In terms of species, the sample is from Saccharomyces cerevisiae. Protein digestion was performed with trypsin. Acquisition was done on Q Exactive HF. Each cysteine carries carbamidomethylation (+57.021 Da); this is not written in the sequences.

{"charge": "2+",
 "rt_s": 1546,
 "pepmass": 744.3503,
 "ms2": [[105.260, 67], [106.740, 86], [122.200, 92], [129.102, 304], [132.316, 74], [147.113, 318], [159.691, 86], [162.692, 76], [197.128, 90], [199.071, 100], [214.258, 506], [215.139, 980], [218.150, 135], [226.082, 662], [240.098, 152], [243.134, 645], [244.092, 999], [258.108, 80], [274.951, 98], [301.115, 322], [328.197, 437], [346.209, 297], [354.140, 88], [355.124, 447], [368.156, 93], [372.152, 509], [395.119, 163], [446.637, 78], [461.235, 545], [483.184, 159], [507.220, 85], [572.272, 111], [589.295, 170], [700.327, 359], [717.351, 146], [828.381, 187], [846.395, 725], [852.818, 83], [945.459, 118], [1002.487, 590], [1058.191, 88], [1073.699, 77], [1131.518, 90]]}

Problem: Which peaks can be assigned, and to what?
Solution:
129.10,y1-H2O
147.11,y1
215.14,a2
218.15,y2
226.08,EN-H2O internal
240.10,EQ-H2O internal
243.13,b2
244.09,EN internal
258.11,EQ internal
301.12,NEG internal
328.20,y3-H2O
346.21,y3
372.15,QQD internal
461.24,y4
572.27,y5-NH3
589.30,y5
700.33,y6-NH3
717.35,y6
828.38,y7-H2O
846.40,y7
945.46,y8
1002.49,y9
1131.52,y10

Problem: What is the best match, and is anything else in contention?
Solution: LENEGVEQQDQAK, firm, 99%

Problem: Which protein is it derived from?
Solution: Methionine aminopeptidase 2 (MAP2, P38174), residues 19 to 31.

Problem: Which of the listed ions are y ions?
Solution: y1, y2, y3, y4, y5, y6, y7, y8, y9 and y10.

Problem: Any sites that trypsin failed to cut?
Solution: None were missed.